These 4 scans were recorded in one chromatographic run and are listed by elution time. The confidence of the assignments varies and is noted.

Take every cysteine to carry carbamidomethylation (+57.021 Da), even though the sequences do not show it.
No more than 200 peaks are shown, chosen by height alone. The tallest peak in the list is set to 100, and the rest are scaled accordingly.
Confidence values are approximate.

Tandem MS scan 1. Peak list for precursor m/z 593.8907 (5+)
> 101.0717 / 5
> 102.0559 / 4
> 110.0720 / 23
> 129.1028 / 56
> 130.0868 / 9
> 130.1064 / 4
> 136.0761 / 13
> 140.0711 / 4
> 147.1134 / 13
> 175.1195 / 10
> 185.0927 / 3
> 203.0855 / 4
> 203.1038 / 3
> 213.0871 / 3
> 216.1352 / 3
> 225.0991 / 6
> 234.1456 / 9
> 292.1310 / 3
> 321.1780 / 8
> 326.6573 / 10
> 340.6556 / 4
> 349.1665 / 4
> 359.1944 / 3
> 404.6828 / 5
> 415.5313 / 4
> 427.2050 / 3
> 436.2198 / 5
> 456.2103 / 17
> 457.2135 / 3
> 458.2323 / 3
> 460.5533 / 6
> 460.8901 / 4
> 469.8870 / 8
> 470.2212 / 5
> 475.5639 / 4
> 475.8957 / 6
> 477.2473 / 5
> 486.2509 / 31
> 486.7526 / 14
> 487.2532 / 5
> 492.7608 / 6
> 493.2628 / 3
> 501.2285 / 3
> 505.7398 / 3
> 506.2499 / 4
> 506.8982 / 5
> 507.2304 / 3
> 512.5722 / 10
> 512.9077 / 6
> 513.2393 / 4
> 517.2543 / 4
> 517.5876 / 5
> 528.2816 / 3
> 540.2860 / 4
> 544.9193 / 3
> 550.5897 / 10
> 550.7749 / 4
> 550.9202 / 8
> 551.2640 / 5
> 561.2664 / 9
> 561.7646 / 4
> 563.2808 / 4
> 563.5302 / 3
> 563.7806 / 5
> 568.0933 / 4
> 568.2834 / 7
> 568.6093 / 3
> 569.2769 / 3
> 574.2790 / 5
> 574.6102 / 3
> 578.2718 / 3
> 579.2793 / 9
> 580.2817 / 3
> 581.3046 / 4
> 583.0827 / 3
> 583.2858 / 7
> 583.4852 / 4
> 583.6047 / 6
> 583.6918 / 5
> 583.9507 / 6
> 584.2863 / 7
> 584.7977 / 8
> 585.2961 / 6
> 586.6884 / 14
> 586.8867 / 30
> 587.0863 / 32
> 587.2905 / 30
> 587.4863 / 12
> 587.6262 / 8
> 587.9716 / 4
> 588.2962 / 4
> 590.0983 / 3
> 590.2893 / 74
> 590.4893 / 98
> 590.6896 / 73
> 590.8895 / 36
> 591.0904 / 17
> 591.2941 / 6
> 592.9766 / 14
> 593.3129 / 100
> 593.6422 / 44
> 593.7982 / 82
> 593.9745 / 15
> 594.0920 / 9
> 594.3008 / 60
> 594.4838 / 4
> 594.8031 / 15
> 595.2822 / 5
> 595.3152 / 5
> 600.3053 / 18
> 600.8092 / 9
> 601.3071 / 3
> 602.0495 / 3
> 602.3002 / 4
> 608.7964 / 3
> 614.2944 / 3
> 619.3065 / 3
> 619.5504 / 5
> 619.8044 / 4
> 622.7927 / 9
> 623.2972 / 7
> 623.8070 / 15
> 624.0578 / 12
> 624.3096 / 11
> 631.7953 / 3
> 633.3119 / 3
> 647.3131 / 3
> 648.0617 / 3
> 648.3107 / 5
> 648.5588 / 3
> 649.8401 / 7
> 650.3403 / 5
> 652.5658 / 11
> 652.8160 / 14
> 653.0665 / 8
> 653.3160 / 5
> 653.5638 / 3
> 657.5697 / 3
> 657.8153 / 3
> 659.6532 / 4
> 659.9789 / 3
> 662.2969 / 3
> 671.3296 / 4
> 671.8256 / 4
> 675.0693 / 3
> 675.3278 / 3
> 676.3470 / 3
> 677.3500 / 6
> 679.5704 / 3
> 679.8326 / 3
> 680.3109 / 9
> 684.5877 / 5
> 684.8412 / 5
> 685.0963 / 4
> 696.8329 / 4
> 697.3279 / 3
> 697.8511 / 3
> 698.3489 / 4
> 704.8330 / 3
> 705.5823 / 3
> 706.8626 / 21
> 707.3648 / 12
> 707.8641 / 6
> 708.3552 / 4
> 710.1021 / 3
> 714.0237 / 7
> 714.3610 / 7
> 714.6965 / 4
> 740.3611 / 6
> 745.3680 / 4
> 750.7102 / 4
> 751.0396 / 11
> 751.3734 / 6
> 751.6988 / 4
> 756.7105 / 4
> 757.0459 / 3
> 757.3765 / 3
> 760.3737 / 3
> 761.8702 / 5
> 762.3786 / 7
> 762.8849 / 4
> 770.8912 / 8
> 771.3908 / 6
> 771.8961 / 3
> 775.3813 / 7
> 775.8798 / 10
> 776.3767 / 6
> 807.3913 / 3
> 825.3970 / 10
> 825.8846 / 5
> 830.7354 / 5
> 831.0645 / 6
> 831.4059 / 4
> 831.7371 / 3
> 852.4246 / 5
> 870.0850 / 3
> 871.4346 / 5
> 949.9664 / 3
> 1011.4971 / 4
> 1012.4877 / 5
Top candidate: ETKN(+0.98)SHQNKGHYQNVVEVREEHSSK
Estimated confidence: 0.35
Close rivals: ETKNSHQNKGHYQNVVEVREEHSSK via the M+1 peak [0.30]; ETKNSHQN(+0.98)KGHYQNVVEVREEHSSK [0.25]; ETKNSHQ(+0.98)NKGHYQNVVEVREEHSSK [0.10]
Ion assignments, taking the likeliest candidate:
101.0717	imm Q
102.0559	a1
110.0720	imm H
129.1028	y1-H2O
130.0868	y1-NH3
130.1064	y1-H2O iso1
136.0761	imm Y
147.1134	y1
203.1038	a2
213.0871	b2-H2O
216.1352	y2-H2O
234.1456	y2
321.1780	y3
340.6556	b6-H2O++
359.1944	b3
404.6828	b7-H2O++
456.2103	b4-H2O
457.2135	b4-H2O iso1
458.2323	y4
477.2473	y8-H2O++
486.2509	y8++
486.7526	y8++ iso1
487.2532	y8++ iso2
550.7749	y9++
590.2893	prec-H2O^5
590.4893	prec-NH3^5
590.6896	prec-NH3^5 iso1
590.8895	prec-NH3^5 iso2
591.0904	prec-NH3^5 iso3
600.3053	y10++
600.8092	y10++ iso1
601.3071	y10++ iso2
622.7927	b11-H2O++
623.2972	b11-H2O++ iso1
631.7953	b11++
633.3119	y16+++
649.8401	y11++
650.3403	y11++ iso1
697.8511	y12-H2O++
698.3489	y12-NH3++
706.8626	y12++
707.3648	y12++ iso1
707.8641	y12++ iso2
714.0237	y18+++
714.3610	y18+++ iso1
714.6965	y18+++ iso2
750.7102	b19+++
751.0396	b19+++ iso1
751.3734	b19+++ iso2
756.7105	y19+++
757.0459	y19+++ iso1
757.3765	y19+++ iso2
762.3786	y13-NH3++
762.8849	y13-NH3++ iso1
770.8912	y13++
771.3908	y13++ iso1
771.8961	y13++ iso2
852.4246	y14++

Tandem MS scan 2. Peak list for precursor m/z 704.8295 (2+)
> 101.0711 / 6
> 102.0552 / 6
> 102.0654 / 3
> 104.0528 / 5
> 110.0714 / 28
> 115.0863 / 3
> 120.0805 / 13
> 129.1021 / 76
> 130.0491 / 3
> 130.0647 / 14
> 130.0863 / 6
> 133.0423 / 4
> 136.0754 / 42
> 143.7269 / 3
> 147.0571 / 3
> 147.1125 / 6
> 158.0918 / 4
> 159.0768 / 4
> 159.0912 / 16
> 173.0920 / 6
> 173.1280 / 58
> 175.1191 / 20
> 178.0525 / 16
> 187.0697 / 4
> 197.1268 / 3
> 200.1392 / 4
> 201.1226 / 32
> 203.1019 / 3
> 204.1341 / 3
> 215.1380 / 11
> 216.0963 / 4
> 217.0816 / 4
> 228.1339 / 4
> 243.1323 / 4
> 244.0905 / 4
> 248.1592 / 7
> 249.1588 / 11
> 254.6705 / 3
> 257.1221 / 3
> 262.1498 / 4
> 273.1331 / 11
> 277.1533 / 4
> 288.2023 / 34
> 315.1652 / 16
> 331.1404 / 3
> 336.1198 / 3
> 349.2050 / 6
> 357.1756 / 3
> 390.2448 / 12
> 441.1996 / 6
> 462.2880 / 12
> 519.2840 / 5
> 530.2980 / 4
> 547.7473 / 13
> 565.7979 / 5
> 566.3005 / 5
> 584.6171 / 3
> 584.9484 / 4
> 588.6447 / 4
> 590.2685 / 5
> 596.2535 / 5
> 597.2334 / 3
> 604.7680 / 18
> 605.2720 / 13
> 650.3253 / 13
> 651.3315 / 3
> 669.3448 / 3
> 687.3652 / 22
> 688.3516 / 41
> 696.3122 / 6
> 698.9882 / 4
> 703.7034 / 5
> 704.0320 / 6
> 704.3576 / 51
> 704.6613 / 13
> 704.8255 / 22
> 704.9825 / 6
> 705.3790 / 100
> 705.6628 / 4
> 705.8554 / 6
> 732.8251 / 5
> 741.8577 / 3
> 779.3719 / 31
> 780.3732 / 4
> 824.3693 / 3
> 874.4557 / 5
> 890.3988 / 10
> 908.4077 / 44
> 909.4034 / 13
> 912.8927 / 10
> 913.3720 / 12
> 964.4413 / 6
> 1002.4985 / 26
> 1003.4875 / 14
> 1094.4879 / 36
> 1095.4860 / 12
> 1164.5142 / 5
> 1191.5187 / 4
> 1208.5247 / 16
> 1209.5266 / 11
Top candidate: SLNWEEMEKSR
Estimated confidence: 0.99
Explained intensity: 37%
Ion assignments:
102.0552	imm E
104.0528	imm M
158.0918	y1-NH3
159.0912	imm W
173.1280	a2
175.1191	y1
201.1226	b2
262.1498	y2
315.1652	b3
390.2448	y3
519.2840	y4
547.7473	y8++
596.2535	y9-NH3++
604.7680	y9++
605.2720	y9++ iso1
650.3253	y5
651.3315	y5 iso1
696.3122	prec-NH3++
704.8255	prec++
779.3719	y6
780.3732	y6 iso1
890.3988	y7-H2O
908.4077	y7
909.4034	y7 iso1
1094.4879	y8
1095.4860	y8 iso1
1208.5247	y9
1209.5266	y9 iso1

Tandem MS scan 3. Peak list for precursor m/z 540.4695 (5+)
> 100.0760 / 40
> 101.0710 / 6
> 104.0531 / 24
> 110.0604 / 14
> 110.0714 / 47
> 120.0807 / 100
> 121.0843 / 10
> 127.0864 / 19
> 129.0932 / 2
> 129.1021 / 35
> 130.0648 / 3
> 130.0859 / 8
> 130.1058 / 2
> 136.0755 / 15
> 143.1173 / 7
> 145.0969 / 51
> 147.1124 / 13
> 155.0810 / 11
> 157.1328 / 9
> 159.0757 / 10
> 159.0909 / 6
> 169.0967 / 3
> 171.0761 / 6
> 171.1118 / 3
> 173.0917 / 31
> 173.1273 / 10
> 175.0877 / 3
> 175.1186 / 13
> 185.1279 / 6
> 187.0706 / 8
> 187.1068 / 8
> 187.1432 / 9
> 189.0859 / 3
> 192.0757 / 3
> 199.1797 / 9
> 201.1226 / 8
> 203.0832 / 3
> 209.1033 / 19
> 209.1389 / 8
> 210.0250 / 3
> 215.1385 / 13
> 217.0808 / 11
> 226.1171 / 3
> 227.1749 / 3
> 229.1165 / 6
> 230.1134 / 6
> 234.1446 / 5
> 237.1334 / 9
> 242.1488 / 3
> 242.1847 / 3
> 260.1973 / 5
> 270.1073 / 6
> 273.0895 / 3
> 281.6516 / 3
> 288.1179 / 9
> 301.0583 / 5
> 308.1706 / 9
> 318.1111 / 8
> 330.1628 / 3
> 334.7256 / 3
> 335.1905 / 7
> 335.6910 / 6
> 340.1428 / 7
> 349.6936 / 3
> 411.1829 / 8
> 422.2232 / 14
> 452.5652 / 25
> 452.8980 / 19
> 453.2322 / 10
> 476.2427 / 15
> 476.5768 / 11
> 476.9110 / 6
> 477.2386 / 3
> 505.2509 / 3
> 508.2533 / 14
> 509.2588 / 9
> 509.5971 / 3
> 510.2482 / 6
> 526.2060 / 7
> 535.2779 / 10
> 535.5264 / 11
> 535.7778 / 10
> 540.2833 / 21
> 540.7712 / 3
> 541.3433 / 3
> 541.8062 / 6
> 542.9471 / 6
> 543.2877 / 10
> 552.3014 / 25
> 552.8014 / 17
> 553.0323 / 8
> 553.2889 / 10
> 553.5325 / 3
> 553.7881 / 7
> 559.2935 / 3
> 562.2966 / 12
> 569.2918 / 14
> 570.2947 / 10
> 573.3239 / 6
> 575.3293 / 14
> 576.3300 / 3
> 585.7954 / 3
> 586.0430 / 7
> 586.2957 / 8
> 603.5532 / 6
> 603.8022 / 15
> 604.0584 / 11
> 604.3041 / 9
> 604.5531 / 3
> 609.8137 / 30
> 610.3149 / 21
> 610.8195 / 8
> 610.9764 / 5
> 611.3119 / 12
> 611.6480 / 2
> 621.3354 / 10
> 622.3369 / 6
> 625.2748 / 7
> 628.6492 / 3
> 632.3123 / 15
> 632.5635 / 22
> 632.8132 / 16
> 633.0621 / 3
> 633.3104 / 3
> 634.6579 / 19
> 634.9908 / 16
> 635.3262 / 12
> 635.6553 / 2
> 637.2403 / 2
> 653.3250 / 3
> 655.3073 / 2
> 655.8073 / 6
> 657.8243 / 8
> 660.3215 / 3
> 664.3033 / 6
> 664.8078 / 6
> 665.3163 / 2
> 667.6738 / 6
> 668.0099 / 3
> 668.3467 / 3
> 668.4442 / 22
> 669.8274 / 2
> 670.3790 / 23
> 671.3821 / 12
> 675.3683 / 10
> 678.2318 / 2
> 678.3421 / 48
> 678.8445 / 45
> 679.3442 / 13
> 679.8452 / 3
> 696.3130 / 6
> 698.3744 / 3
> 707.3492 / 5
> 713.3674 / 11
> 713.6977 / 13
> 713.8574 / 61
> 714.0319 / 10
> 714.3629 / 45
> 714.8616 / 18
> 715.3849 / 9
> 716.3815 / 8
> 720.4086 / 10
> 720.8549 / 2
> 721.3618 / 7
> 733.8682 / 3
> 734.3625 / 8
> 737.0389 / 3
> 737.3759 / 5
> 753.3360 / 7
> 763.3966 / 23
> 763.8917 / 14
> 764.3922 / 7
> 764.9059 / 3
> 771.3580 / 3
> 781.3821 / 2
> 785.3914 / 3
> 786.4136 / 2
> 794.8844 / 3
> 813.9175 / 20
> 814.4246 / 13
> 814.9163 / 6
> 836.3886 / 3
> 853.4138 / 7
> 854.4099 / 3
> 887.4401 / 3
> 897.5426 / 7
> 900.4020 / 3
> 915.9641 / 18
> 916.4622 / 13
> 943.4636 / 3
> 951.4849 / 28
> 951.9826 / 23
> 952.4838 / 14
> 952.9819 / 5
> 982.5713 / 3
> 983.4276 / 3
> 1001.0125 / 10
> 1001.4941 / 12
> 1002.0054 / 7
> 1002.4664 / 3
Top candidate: ATDAMAHVAGFTVAHDVSARDWLTR
Estimated confidence: 0.99
Explained intensity: 58%
Ion assignments:
104.0531	imm M
110.0714	imm H
120.0807	imm F
121.0843	imm F iso1
143.1173	VA-CO internal
145.0969	a2
155.0810	b2-H2O
159.0757	SA internal
159.0909	imm W
169.0967	VS-H2O internal
171.1118	VA internal
173.0917	b2
173.1273	TV-CO internal
175.0877	AM-CO internal
175.1186	y1
187.0706	DA internal
187.1068	VS internal
187.1432	LT-CO internal
189.0859	TD-CO internal
201.1226	TV internal
203.0832	AM internal
209.1033	AH internal
209.1389	HV-CO internal
215.1385	LT internal
217.0808	TD internal
237.1334	HV internal
270.1073	b3-H2O
288.1179	b3
308.1706	AHV internal
318.1111	DAM internal
340.1428	MAH internal
411.1829	AMAH internal
452.5652	y11+++
452.8980	y11+++ iso1
453.2322	y11+++ iso2
476.2427	y12+++
476.5768	y12+++ iso1
476.9110	y12+++ iso2
542.9471	y14+++
552.3014	y9++
552.8014	y9++ iso1
575.3293	y4
576.3300	y4 iso1
609.8137	y10++
610.3149	y10++ iso1
610.8195	y10++ iso2
610.9764	y16+++
634.6579	y17+++
634.9908	y17+++ iso1
635.3262	y17+++ iso2
635.6553	y17+++ iso3
667.6738	y18+++
668.0099	y18+++ iso1
668.3467	y18+++ iso2
669.8274	y11-NH3++
678.3421	y11++
678.8445	y11++ iso1
679.3442	y11++ iso2
679.8452	y11++ iso3
713.3674	y19+++
713.6977	y19+++ iso1
713.8574	y12++
714.0319	y19+++ iso2
714.3629	y12++ iso1
714.8616	y12++ iso2
737.0389	y20+++
737.3759	y20+++ iso1
763.3966	y13++
763.8917	y13++ iso1
764.3922	y13++ iso2
813.9175	y14++
814.4246	y14++ iso1
915.9641	y16++
916.4622	y16++ iso1
951.4849	y17++
951.9826	y17++ iso1
952.4838	y17++ iso2
952.9819	y17++ iso3
1001.0125	y18++
Likely also present: LKGEMMDLQHGSLFFSTSK (4+, m/z 539.77): y1 147.1124, y2 234.1446, b2 242.1847, y3 335.1905, y4 422.2232, b5 559.2935, y5 569.2918

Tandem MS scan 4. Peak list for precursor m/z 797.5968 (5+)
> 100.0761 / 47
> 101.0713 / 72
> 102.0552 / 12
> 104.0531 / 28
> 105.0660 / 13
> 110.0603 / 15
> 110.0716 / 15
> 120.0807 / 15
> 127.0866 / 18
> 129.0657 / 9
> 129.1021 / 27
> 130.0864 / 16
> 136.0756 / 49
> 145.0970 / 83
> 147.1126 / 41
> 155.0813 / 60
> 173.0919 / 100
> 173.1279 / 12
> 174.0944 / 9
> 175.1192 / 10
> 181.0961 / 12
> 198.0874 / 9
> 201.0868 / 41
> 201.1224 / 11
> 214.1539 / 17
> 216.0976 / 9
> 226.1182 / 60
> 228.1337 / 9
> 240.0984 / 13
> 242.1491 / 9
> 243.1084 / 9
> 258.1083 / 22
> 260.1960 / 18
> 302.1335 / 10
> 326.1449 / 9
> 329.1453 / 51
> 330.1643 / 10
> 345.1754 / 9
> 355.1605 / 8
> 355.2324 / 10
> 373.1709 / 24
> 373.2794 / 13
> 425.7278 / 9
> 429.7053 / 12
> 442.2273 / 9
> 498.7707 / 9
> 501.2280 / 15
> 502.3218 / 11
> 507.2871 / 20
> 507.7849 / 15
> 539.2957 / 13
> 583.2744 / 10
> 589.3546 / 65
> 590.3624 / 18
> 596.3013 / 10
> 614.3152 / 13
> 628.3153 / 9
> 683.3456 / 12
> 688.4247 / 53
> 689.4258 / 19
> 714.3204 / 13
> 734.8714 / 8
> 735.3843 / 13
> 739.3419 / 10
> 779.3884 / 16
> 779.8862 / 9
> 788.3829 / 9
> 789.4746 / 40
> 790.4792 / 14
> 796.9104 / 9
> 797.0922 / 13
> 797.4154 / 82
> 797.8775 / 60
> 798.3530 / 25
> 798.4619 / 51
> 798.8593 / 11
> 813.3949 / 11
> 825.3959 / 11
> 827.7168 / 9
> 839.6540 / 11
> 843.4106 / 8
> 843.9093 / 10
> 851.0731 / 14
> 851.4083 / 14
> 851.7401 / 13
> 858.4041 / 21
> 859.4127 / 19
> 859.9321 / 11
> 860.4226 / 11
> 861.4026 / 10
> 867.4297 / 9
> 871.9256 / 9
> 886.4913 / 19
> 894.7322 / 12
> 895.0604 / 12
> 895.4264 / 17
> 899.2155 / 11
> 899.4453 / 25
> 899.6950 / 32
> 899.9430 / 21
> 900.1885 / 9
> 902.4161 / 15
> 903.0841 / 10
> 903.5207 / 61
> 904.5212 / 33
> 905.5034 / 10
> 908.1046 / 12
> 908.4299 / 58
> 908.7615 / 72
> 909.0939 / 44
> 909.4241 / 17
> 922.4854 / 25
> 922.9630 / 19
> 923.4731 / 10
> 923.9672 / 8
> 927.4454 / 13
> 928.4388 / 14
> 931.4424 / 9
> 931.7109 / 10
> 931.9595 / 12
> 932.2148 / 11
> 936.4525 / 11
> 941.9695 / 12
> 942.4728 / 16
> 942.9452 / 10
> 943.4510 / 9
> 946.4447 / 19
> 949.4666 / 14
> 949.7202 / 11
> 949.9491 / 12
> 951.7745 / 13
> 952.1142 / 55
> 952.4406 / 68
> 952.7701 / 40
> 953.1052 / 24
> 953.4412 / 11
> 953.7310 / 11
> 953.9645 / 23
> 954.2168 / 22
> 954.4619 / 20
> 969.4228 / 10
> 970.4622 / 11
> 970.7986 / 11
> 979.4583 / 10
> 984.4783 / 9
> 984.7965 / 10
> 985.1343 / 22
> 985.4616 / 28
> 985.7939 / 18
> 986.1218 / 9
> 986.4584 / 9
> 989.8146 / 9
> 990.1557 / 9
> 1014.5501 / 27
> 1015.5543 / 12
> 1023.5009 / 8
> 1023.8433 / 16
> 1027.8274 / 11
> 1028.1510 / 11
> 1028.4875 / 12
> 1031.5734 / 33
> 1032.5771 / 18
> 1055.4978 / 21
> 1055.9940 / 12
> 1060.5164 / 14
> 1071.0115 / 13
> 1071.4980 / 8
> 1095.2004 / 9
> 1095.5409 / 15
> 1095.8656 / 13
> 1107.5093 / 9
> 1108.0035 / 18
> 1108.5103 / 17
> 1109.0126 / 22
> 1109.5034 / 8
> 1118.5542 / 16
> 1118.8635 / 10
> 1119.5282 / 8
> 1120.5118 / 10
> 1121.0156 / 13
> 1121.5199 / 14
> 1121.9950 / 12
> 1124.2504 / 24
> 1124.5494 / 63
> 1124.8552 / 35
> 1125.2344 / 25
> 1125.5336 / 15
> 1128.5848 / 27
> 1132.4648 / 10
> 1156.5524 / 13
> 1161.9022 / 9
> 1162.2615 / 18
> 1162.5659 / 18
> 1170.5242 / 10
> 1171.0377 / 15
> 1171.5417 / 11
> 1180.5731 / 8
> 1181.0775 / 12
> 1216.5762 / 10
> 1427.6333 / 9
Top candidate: ATAEQISSQTGNKVHAIQ(+0.98)CDVRDPDMVQNTVSELIK
Estimated confidence: 0.60
Close rivals: ATAEQISSQTGNKVHAIQCDVRDPDMVQNTVSELIK via the M+1 peak [0.10]; ATAEQISSQTGN(+0.98)KVHAIQCDVRDPDMVQNTVSELIK [0.10]; ATAEQISSQ(+0.98)TGNKVHAIQCDVRDPDMVQNTVSELIK [0.10]
Ion assignments, taking the likeliest candidate:
101.0713	imm Q
102.0552	imm E
104.0531	imm M
110.0716	imm H
129.1021	y1-H2O
130.0864	y1-NH3
145.0970	a2
147.1126	y1
155.0813	b2-H2O
173.0919	b2
173.1279	IS-CO internal
174.0944	b2 iso1
198.0874	SQ-H2O internal
201.0868	AE internal
201.1224	IS internal
214.1539	QI-CO internal
216.0976	SQ internal
226.1182	b3-H2O
228.1337	VQ internal
240.0984	EQ-H2O internal
242.1491	QI internal
243.1084	QN internal
258.1083	EQ internal
260.1960	y2
302.1335	TAE internal
329.1453	AEQ internal
330.1643	SEL internal
345.1754	a4
355.1605	b4-H2O
373.1709	b4
373.2794	y3
442.2273	AEQI internal
501.2280	b5
502.3218	y4
507.2871	y9-H2O++
507.7849	y9-H2O++ iso1
589.3546	y5
590.3624	y5 iso1
596.3013	b6-H2O
614.3152	b6
683.3456	b7-H2O
688.4247	y6
689.4258	y6 iso1
788.3829	b8
789.4746	y7
790.4792	y7 iso1
859.9321	b17-H2O++
886.4913	y8-NH3
903.5207	y8
904.5212	y8 iso1
908.4299	b25+++
908.7615	b25+++ iso1
909.0939	b25+++ iso2
909.4241	b25+++ iso3
922.4854	y16++
952.1142	b26+++
952.4406	b26+++ iso1
952.7701	b26+++ iso2
953.1052	b26+++ iso3
985.1343	b27+++
985.4616	b27+++ iso1
985.7939	b27+++ iso2
986.1218	b27+++ iso3
989.8146	y26+++
990.1557	y26+++ iso1
1014.5501	y9-NH3
1015.5543	y9-NH3 iso1
1023.5009	y27+++
1023.8433	y27+++ iso1
1027.8274	b28+++
1031.5734	y9
1032.5771	y9 iso1
1071.0115	b20++
1095.2004	y29+++
1095.5409	y29+++ iso1
1095.8656	y29+++ iso2
1124.5494	y19++
1161.9022	y31+++
1170.5242	b12-H2O
1216.5762	y21++
1427.6333	b26++

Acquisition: Source species: Homo sapiens. Recorded for this sample: material: ejaculated spermatozoa. Cleavage enzyme: trypsin. The spectra were recorded with HCD fragmentation.